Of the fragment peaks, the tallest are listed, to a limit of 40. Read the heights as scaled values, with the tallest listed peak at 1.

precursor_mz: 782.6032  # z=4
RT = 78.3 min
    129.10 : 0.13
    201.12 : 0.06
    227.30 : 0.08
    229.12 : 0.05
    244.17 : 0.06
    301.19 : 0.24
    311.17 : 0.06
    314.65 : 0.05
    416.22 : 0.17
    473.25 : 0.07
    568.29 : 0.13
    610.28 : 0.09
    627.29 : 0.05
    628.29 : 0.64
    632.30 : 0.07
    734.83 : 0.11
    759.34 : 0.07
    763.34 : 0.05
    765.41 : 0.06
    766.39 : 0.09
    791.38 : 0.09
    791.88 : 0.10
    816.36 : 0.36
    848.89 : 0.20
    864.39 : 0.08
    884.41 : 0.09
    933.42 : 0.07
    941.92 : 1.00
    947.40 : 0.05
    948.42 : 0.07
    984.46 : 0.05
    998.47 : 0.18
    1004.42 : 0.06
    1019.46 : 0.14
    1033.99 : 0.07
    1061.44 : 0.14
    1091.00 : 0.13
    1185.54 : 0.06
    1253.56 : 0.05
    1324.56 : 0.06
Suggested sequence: RVNMMMGQAPHSQLDADLAGGMGMPDN[Deamidated]GPK (almost certain)
Mods: deamidation on N27; Formula: C127H207N39O43S5; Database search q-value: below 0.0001
Ions assigned:
mz,ion
129.10,y_1-18
201.12,int LD-28
229.12,int LD
244.17,y_2
301.19,y_3
314.65,y_6^2+
416.22,y_4
610.28,y_6-18
627.29,b_11^2+
628.29,y_6
632.30,b_5
734.83,b_13^2+
759.34,y_7
763.34,b_6
791.38,b_14^2+
791.88,b_14^2+ M+1
816.36,y_8
848.89,b_15^2+
884.41,b_16^2+
933.42,b_17-17^2+
941.92,b_17^2+
947.40,y_9
948.42,b_8
998.47,b_18^2+
1004.42,y_10
1019.46,b_9
1033.99,b_19^2+
1061.44,y_11
1091.00,b_21^2+
1253.56,b_11

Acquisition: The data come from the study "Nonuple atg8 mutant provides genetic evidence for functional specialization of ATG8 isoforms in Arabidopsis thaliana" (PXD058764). This one is from Arabidopsis thaliana. Conditions of this sample: strain: Col-0; material: seedlings, 7-day-old; extract: streptavidin pull-down of biotinylated proteins, on-bead trypsin digest. For digestion, trypsin was used. Instrument and fragmentation method: Orbitrap Exploris 480, HCD.